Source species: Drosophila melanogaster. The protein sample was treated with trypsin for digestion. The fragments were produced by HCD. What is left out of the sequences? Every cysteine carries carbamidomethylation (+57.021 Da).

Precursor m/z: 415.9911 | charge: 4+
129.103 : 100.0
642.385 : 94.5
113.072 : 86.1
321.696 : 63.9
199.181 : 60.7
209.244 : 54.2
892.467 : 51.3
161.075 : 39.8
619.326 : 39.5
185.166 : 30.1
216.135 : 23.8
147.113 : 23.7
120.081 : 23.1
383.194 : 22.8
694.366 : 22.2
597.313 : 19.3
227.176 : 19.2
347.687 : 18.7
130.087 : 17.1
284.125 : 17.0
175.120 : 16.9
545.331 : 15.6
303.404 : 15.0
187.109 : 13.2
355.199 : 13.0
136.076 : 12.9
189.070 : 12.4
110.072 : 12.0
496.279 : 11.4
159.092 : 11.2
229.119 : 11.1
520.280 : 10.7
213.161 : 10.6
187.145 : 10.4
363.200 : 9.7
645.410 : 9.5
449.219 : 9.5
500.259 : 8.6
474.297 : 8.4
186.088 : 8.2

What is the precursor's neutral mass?
1659.935 Da; that is (m/z − 1.00728) times 4.

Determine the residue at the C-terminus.
Residue: arginine (R).

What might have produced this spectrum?
1. LLLDVSKPTPPHSTR [high]

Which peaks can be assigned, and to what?
110.07 -> imm H | 175.12 -> y1+ | 199.18 -> a2+ | 227.18 -> b2+ | 347.69 -> y6++ | 363.20 -> y3+ | 496.28 -> b14+++ | 500.26 -> y4+ | 597.31 -> y5+ | 694.37 -> y6+ | 892.47 -> y8+

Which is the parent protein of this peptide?
Carbohydrate kinase PfkB domain-containing protein (Dmel\CG2794, Q9VPR3), residues 604 to 618 (other genes whose proteins hold it: 1).

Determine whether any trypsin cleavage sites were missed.
Zero.